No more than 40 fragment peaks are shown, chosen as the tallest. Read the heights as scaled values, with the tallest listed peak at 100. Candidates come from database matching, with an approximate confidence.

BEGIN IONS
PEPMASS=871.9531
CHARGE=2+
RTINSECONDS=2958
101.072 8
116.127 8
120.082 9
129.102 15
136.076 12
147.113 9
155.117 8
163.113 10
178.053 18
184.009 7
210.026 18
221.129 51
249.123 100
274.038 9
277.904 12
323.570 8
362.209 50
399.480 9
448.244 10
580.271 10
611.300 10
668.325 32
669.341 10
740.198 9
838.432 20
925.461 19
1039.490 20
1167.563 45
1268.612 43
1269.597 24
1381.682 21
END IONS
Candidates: {"TFLITGANSGIGYETAK": "99%"}
Modifications: none
Chemical formula: C78H123N19O26
Theoretical neutral mass: 1741.8887 Da
Peak identities:
* 120.082 = Imm-F
* 129.102 = y1-H2O
* 136.076 = Imm-Y
* 147.113 = y1
* 221.129 = a2
* 249.123 = b2
* 362.209 = b3
* 448.244 = y4
* 611.300 = y5
* 668.325 = y6
* 838.432 = y8
* 925.461 = y9
* 1039.490 = y10
* 1167.563 = y12
* 1268.612 = y13
* 1381.682 = y14

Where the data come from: The protein sample was treated with trypsin for digestion. Instrument: Q Exactive; fragmentation: HCD.